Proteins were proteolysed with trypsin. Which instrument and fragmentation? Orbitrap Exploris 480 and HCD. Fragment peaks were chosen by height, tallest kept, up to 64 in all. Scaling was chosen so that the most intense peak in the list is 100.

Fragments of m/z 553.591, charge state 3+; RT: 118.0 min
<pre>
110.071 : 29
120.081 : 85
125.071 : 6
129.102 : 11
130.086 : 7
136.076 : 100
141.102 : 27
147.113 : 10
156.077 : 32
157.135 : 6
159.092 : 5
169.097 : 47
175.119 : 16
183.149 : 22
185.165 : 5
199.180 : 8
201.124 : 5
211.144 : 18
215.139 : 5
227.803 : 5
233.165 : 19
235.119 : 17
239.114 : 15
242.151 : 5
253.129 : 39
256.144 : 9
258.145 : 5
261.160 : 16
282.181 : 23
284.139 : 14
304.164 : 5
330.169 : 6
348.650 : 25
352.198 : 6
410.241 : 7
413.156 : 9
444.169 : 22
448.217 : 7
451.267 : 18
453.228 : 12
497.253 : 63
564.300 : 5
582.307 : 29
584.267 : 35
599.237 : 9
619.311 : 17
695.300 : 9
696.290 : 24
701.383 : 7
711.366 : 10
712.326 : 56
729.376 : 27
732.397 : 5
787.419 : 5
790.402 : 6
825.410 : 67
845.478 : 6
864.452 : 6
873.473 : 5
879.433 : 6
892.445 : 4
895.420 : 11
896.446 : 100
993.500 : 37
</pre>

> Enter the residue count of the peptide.
It contains 13 residues.

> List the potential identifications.
HTLVMFYAPWC(+57.02)PH [almost certain]

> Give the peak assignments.
110.071 (imm. H), 120.081 (imm. F), 136.076 (imm. Y), 156.077 (y1), 159.092 (imm. W), 235.119 (y2-H2O), 239.114 (b2), 253.129 (y2), 348.650 (y5²⁺), 352.198 (b3), 413.156 (y3), 444.169 (int(PWC(+57.02))), 451.267 (b4), 564.300 (b5-H2O), 582.307 (b5), 599.237 (y4), 696.290 (y5), 701.383 (a6), 711.366 (b6-H2O), 729.376 (b6), 892.445 (b7)

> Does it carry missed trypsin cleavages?
No, none.

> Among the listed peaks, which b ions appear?
b2, b3, b4, b5, b6 and b7.

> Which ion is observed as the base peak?
The ion imm. Y accounts for m/z 136.076: the immonium ion of tyrosine.